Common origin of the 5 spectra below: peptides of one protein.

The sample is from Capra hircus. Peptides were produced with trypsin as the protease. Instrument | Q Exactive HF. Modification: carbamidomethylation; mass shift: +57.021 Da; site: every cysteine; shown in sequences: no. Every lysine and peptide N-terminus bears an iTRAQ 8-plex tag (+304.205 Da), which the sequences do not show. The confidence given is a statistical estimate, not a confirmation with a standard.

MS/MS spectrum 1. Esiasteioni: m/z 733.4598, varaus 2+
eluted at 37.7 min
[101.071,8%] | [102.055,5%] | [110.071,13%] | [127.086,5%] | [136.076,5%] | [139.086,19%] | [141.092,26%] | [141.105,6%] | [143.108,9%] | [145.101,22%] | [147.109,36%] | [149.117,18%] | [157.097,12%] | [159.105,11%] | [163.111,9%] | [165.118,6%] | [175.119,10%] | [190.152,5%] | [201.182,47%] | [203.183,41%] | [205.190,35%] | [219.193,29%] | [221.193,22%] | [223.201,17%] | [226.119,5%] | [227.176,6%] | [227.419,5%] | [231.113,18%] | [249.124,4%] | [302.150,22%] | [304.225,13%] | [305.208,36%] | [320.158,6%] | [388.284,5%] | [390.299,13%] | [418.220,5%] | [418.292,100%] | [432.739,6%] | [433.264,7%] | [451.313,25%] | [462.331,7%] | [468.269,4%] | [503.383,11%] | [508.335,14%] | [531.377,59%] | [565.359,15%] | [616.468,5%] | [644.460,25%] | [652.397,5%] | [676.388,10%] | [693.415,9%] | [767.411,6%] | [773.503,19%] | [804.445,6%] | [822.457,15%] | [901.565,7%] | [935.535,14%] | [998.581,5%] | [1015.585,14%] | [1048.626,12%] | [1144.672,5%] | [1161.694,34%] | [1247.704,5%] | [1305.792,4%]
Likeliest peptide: LLIEQNK, near certain, 99%
Labelled peaks:
  418.292 b1
  531.377 b2
  305.208 tag ion
  644.460 b3
  451.313 y1
  773.503 b4
  565.359 y2
  822.457 y4
  935.535 y5
  1015.585 b6
  390.299 a1
  1048.626 y6
  503.383 a2
  676.388 y3-NH3
  693.415 y3
  101.071 Imm-Q
  901.565 b5
  804.445 y4-H2O
  998.581 b6-NH3
  102.055 Imm-E
  616.468 a3
  468.269 y5++

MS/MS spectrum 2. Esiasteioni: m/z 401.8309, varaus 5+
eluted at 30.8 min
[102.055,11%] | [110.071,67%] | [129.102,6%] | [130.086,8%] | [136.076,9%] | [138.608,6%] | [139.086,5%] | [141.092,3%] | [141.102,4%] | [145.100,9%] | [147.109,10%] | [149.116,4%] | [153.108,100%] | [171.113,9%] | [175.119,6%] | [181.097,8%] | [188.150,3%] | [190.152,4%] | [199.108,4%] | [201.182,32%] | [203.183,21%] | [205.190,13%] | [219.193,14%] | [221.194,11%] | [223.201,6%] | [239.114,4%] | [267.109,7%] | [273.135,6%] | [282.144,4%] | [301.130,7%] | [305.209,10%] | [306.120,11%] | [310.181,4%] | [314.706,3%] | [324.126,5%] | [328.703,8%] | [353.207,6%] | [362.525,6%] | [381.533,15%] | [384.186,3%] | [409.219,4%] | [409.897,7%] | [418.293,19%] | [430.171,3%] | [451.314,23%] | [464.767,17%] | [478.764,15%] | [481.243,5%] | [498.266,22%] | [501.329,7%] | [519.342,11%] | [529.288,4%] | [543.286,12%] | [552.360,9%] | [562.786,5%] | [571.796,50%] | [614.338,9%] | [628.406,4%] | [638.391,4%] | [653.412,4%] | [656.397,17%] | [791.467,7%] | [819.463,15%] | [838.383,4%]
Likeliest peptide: LTHYHEGLPTTK, near certain, 99%
Labelled peaks:
  110.071 Imm-H
  571.796 b7++
  451.314 y1
  418.293 b1
  656.397 b3
  478.764 b5++
  819.463 b4
  381.533 b7+++
  543.286 b6++
  102.055 Imm-E
  519.342 b2
  305.209 tag ion
  552.360 y2
  136.076 Imm-Y
  328.703 b3++
  791.467 a4
  501.329 b2-H2O
  362.525 b6+++
  562.786 b7-H2O++
  638.391 b3-H2O
  628.406 a3
  653.412 y3
  430.171 int YHE

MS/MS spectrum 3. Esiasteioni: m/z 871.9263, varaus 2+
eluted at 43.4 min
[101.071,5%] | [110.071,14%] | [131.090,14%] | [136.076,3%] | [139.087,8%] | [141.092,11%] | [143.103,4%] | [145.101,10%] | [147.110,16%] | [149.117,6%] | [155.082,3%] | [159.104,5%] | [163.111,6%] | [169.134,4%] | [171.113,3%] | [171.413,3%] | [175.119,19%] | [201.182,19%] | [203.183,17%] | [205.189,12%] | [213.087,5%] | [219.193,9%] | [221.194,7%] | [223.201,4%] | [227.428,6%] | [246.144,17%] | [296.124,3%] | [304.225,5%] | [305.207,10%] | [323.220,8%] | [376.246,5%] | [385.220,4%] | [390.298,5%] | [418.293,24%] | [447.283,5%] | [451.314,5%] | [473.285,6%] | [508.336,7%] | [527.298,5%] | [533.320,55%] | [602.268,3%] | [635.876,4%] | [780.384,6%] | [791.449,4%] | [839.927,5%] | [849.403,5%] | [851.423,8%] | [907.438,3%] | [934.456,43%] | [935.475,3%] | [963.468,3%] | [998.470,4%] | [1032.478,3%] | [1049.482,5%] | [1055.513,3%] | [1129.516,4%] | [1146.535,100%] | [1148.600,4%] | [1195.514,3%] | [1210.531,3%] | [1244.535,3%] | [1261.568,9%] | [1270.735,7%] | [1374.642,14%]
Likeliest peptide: LDPDM[+15.9949]AFCANIR, near certain, 99%
Labelled peaks:
  1146.535 y10-CH4SO
  533.320 b2
  934.456 y8-CH4SO
  418.293 b1
  175.119 y1
  1261.568 y11-CH4SO
  851.423 y7
  780.384 y6
  473.285 y4
  390.298 a1
  1049.482 y9-CH4SO
  839.927 prec-CH4SO++
  385.220 y3-NH3
  998.470 y8
  1210.531 y10
  963.468 b6
  935.475 a6

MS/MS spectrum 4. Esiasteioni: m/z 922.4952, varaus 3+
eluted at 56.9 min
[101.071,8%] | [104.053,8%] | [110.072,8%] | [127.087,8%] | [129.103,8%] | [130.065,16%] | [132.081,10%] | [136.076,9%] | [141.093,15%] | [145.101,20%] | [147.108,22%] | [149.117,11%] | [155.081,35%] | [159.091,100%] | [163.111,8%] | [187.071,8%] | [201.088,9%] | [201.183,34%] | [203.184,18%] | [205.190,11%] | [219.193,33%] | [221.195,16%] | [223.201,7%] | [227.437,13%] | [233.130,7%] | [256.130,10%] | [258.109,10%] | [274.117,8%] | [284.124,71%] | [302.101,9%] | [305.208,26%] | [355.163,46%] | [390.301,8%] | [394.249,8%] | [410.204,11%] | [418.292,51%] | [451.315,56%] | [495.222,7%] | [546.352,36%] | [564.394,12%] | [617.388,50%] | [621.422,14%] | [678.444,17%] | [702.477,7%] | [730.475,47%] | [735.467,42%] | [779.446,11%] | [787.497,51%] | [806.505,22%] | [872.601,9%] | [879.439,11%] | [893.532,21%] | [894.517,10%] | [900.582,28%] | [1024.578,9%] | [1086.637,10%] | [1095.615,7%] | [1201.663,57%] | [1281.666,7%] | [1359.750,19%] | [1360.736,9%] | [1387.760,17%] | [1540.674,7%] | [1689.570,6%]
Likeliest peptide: IQALGLGEDWPGEAMSAGGGLK, near certain, 99%
Labelled peaks:
  159.091 Imm-W
  284.124 int PGE
  1201.663 b9
  451.315 y1
  418.292 b1
  787.497 b5
  617.388 b3
  730.475 b4
  355.163 int PGEA
  735.467 y5
  546.352 b2
  155.081 int PG
  900.582 b6
  806.505 y6
  893.532 y7
  1359.750 a10
  1387.760 b10
  678.444 y4
  621.422 y3
  564.394 y2
  1086.637 b8
  258.109 int GEA
  1024.578 y8
  1360.736 y12-H2O
  201.088 int EA
  390.301 a1
  187.071 int GE
  101.071 Imm-Q
  127.087 int PG-CO
  104.053 Imm-M
  1281.666 y11
  702.477 a4
  1095.615 y9

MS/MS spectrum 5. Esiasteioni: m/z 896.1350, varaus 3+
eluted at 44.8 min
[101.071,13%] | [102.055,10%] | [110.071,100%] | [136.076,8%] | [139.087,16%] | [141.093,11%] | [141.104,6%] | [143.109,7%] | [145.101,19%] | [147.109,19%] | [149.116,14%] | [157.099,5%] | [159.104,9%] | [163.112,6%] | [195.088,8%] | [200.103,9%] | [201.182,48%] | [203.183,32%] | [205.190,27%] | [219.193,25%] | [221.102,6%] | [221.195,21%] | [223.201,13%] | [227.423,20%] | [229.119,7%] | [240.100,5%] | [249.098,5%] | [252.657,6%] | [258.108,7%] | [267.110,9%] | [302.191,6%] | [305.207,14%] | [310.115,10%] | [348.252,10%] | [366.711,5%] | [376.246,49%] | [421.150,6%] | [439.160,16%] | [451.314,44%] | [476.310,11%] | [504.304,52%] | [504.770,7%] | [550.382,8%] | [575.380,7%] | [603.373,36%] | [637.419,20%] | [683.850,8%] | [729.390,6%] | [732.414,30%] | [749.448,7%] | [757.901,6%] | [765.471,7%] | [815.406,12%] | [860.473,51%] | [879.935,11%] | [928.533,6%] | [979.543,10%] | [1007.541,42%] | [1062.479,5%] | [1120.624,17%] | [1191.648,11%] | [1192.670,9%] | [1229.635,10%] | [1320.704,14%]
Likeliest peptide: AQVEQFLAEHGDEYQSVK, near certain, 99%
Labelled peaks:
  110.071 Imm-H
  504.304 b2
  860.473 b5
  376.246 b1
  451.314 y1
  1007.541 b6
  603.373 b3
  732.414 b4
  637.419 y3
  1120.624 b7
  1320.704 b9
  101.071 Imm-Q
  815.406 b12++
  879.935 b13++
  476.310 a2
  1191.648 b8
  310.115 int HGD
  1229.635 y8
  979.543 a6
  102.055 Imm-E
  348.252 a1
  267.110 int EH
  136.076 Imm-Y
  683.850 y9++
  550.382 y2
  195.088 int HG
  229.119 int VE
  765.471 y4
  258.108 int EQ
  575.380 a3
  729.390 b10++
  928.533 y5
  757.901 b11++
  249.098 int EH-H2O

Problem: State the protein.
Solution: Procollagen-lysine,2-oxoglutarate 5-dioxygenase 1 (PLOD1, A0A8C2XYH0).

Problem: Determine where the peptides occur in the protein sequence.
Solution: IQALGLGEDWPGEAMSAGGGLK (55-76), AQVEQFLAEHGDEYQSVK (330-347), LLIEQNK (394-400), LDPDMAFCANIR (476-487), LTHYHEGLPTTK (703-714).

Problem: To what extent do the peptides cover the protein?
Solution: Of 726 residues, they cover 71 (10%).